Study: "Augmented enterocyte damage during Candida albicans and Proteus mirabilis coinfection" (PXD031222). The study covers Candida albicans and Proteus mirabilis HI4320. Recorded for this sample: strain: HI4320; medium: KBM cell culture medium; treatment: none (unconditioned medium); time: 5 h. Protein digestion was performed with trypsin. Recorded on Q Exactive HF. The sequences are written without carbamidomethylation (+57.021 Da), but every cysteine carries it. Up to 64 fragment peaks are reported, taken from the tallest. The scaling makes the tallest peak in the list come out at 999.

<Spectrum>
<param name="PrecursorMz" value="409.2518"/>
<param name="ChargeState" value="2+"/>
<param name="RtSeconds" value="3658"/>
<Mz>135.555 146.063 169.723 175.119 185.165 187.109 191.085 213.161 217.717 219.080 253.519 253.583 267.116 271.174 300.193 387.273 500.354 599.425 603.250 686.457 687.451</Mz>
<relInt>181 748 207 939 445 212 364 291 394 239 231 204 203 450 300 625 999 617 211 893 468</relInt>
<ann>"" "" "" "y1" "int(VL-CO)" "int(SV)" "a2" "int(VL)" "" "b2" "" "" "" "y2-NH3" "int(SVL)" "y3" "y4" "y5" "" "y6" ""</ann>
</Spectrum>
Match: MSVLVIR
Est. probability: 99%
PTMs: none; Bond coverage: 5 of 6; From protein: Universal stress protein (PMI1954, B4F0H2); Position in protein: 139-145; Taxon: Proteus mirabilis; Residues the ladder does not order: V5-I6